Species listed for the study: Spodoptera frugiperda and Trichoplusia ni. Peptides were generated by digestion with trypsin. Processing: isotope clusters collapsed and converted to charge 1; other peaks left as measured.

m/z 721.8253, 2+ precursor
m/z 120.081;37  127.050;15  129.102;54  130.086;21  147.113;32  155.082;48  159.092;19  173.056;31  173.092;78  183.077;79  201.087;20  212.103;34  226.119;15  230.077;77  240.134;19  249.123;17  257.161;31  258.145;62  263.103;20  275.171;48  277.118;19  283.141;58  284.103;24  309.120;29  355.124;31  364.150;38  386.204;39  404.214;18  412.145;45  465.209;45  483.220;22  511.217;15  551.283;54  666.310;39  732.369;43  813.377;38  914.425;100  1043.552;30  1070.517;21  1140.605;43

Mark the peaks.
147.113 → y1 +K
275.171 → y2 +Q
404.214 → y3 +E
551.283 → y4 +F
666.310 → y5 +D
813.377 → y6 +F
914.425 → y7 +T
1070.517 → y9 +GV
201.087 → b2 +EA
129.102 → y1-H2O
130.086 → y1-NH3
257.161 → y2-H2O
258.145 → y2-NH3
386.204 → y3-H2O
183.077 → b2-H2O
355.124 → b4-H2O
412.145 → b5-H2O
511.217 → b6-H2O
173.092 → a2
173.056 → internal GD
230.077 → internal GDG
249.123 → internal TF
263.103 → internal FD
277.118 → internal FE
364.150 → internal TFD
120.081 → F immonium

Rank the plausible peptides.
EAGDGVTFDFEQK (prob. 99%)

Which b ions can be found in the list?
b2.

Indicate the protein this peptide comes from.
N-acyl-aliphatic-L-amino acid amidohydrolase (SFRICE_007171, A0A2H1VZW7, Spodoptera frugiperda), residues 294 to 306 (shared; other genes: 1).